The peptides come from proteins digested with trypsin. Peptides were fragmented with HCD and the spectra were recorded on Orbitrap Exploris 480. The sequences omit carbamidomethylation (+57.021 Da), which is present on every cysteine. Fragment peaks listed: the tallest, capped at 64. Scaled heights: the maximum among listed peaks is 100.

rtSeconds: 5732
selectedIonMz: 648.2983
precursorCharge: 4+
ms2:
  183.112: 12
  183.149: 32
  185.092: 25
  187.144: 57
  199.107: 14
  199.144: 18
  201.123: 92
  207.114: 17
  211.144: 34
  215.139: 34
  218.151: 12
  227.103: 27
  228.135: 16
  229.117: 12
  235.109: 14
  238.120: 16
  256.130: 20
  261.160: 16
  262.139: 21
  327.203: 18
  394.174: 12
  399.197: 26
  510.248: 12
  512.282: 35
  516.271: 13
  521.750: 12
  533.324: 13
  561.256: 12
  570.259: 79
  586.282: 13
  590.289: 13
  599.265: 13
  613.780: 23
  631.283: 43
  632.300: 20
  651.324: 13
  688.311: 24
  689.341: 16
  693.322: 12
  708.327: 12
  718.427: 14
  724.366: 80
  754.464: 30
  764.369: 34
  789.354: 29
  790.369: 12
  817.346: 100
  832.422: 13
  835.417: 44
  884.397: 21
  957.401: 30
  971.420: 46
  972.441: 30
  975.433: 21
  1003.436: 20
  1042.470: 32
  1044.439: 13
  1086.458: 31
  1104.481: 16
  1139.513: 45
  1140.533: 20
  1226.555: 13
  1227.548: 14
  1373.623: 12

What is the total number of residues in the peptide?
22 amino acid residues.

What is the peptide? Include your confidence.
1. RVMEN[+0.9840]GEWTLFSPASCPDLHDK - 98%

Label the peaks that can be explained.
| m/z | ion |
|---|---|
| 185.092 | int. SP |
| 187.144 | int. TL-CO |
| 201.123 | int. DL-CO |
| 207.114 | int. FS-CO |
| 215.139 | int. TL |
| 229.117 | int. DL |
| 235.109 | int. FS |
| 238.120 | int. SPA-H2O |
| 256.130 | int. SPA |
| 261.160 | int. LF |
| 262.139 | y2 |
| 399.197 | y3 |
| 512.282 | y4 |
| 561.256 | y10-H2O(2+) |
| 570.259 | y10(2+) |
| 613.780 | y11(2+) |
| 631.283 | b5 |
| 688.311 | b6 |
| 724.366 | y6 |
| 789.354 | a7 |
| 817.346 | b7 |
| 884.397 | y7 |
| 971.420 | y8 |
| 975.433 | a8 |
| 1003.436 | b8 |
| 1042.470 | y9 |
| 1086.458 | b9-H2O |
| 1104.481 | b9 |
| 1139.513 | y10 |
| 1226.555 | y11 |
| 1227.548 | y11 M+1 |
| 1373.623 | y12 |

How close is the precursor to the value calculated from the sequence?
The theoretical m/z is 648.2980, which gives an error of +0.5 ppm.

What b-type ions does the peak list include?
b5, b6, b7, b8 and b9.